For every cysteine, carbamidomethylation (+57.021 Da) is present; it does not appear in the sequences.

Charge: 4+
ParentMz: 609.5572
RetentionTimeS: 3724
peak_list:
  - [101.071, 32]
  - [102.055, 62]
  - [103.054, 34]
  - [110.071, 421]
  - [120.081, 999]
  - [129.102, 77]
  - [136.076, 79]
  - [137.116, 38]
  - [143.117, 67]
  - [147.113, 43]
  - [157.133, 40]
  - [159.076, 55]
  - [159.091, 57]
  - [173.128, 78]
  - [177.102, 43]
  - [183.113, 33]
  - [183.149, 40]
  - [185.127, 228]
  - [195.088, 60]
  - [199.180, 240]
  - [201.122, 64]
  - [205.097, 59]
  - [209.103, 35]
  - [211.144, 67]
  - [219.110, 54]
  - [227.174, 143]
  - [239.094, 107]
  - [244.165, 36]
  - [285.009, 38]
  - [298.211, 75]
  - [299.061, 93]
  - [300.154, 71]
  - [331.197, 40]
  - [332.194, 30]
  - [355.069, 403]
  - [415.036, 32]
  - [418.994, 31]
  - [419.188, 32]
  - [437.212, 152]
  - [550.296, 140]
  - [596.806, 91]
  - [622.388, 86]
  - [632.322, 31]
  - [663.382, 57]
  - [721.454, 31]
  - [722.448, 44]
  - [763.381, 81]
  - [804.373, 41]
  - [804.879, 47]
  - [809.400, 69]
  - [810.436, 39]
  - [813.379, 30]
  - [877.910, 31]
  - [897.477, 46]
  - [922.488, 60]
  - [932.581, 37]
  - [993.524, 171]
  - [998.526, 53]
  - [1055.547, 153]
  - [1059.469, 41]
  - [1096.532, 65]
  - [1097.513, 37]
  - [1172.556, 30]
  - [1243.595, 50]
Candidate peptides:
1. FGEMER[Label:13C(6)15N(4)]DALLAHGTSFLLHDR[Label:13C(6)15N(4)], probability 99%
Molecular formula: C94[13C]12H163N23[15N]8O32S | Monoisotopic mass: 2434.1967 Da | Mass error: +1.2 ppm | Bond coverage: 14 of 20 | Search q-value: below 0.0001 | Protein: DNA-directed RNA polymerase I subunit RPA2 (POLR1B, Q9H9Y6) | Residues whose order the peaks leave open: E3-L9
Annotated peaks: 185.127 y1+ | 300.154 y2+ | 437.212 y3+ | 219.110 y3++ | 550.296 y4+ | 663.382 y5+ | 332.194 y5++ | 897.477 y7+ | 998.526 y8+ | 1055.547 y9+ | 596.806 y10++ | 632.322 y11++ | 763.381 y20+++ | 205.097 b2+ | 1059.469 b9+ | 1172.556 b10+ | 1243.595 b11+ | 813.379 b15++ | 804.373 b15-H2O++ | 877.910 b16-H2O++ | 177.102 a2+ | 159.076 GT internal | 195.088 HG internal | 199.180 LL-CO internal | 209.103 AH internal | 227.174 LL internal | 298.211 ALL internal | 102.055 E immonium | 110.071 H immonium | 120.081 F immonium | 804.879 b15-H2O++ isotope

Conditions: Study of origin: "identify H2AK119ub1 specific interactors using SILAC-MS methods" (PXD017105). The biological material was derived from Homo sapiens. Recorded for this sample: strain: HEK293T; material: nuclear extract pull-down; extract: mononucleosome pull-down, in-gel digest; bait: H2AK119ub1 mononucleosome and unmodified H2A mononucleosome mixed. Peptides were generated by digestion with trypsin. Instrument: Q Exactive, HCD.